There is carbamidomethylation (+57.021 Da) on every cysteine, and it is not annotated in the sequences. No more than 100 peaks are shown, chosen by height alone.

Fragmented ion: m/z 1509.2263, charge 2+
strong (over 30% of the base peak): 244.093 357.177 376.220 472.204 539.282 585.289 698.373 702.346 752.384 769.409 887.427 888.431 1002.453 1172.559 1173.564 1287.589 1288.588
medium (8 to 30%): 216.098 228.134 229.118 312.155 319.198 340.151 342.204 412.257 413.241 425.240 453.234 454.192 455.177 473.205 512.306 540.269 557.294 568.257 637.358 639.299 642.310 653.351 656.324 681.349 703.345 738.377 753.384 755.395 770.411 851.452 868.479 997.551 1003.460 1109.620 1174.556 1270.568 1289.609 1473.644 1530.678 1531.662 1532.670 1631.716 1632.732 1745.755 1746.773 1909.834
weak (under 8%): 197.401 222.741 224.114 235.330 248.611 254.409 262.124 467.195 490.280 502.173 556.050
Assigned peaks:
319.198 y3+
376.220 y4+
539.282 y5+
702.346 y6+
887.427 y8+
1002.453 y9+
1172.559 y11+
1287.589 y12+
1473.644 y14+
1530.678 y15+
1631.716 y16+
1745.755 y17+
244.093 b2+
357.177 b3+
472.204 b4+
585.289 b5+
698.373 b6+
769.409 b7+
868.479 b8+
1109.620 b10+
1270.568 y12-NH3+
340.151 b3-NH3+
454.192 b4-H2O+
455.177 b4-NH3+
568.257 b5-NH3+
681.349 b6-NH3+
752.384 b7-NH3+
851.452 b8-NH3+
216.098 a2+
557.294 a5+
228.134 VQ internal
229.118 LD internal
342.204 LDL internal
412.257 LAVQ internal
413.241 DLLA internal
473.205 b4+ iso1
703.345 y6+ iso1
753.384 b7-NH3+ iso1
770.411 b7+ iso1
888.431 y8+ iso1
1003.460 y9+ iso1
1173.564 y11+ iso1
1288.588 y12+ iso1
1632.732 y16+ iso1
1746.773 y17+ iso1
Best match: NELDLLAVQLYNTGGEN[Deamidated]GLDGQYYGTAK (prob. 99%)
Formula: C132H201N33O48
Calculated mass: 3016.4302 Da
Explained intensity: 80%
Cleavages seen: 20 of 27
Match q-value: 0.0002
Protein: Chitinase ChiA (chiA, A5FB63)
Protein positions: 1341-1368
Organism: Flavobacterium johnsoniae
Measured neutral mass: 3016.438 Da
Order taken from the database: N1-E2, Q9-L10, G15-E16, G18-L19, G21-Q22, T26-K28

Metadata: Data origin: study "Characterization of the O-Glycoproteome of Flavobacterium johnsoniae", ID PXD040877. The origin of the sample is Flavobacterium johnsoniae UW101. The sample: strain: UW101; extract: SDS-PAGE gel bands, trypsin digest. The proteins were cleaved with trypsin. Instrument for these spectra: Orbitrap Fusion Lumos.